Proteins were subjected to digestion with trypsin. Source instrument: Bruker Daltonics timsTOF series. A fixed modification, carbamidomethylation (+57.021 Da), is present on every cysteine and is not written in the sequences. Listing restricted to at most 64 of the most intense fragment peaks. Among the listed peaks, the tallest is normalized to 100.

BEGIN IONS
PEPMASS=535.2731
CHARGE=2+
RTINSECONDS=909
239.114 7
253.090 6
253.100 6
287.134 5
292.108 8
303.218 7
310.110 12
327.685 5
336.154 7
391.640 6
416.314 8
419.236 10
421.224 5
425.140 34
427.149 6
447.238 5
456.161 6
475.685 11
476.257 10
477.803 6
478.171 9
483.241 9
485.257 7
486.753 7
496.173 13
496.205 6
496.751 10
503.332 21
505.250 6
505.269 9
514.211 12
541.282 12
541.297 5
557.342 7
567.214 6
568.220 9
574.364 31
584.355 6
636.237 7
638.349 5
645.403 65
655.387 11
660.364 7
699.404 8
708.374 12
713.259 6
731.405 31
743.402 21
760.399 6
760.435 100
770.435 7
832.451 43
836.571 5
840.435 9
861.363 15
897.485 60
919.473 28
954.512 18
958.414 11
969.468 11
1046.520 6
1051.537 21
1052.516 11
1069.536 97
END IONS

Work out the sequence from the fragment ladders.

The precursor's neutral mass is 1068.532 Da, given m/z 535.2731 and charge 2+.

From the C-terminus, the y series, with water plus one proton (19.018) as its origin:
y2 303.218: +284.200 = maybe K + R; order not shown
y4 503.332: +200.114 = maybe L/I + S, or T + V; order not shown
y5 574.364: +71.032 = A
y6 645.403: +71.039 = A
y7 760.435: +115.032 = D
y8 897.485: +137.050 = H
y9 954.512: +57.027 = G
How far from the last y ion to MH+? 115.03 = D

b ions, from the N-terminus, starting at a proton (1.007):
b ion 310.110: +309.103 = a gap, not read here
b ion 425.140: +115.030 = D
b ion 496.173: +71.033 = A
b ion 567.214: +71.041 = A

Combined: DGHDAA[200.114][284.200]. These steps give only the mass of each gap.

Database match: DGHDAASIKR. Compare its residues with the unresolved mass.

200.114: SI, 200.116 by calculation
284.200: KR, 284.196 by calculation
The peptide's calculated mass is 1068.531 Da.

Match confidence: 99%
Marked peaks: 303.22 [y2] | 503.33 [y4] | 574.36 [y5] | 645.40 [y6] | 760.44 [y7] | 897.49 [y8] | 954.51 [y9] | 310.11 [b3] | 425.14 [b4] | 496.17 [b5] | 567.21 [b6] | 557.34 [y5-NH3] | 743.40 [y7-NH3] | 292.11 [b3-H2O] | 478.17 [b5-H2O] | 636.24 [b7-H2O] | 1069.54 [precursor] | 253.09 [HD internal]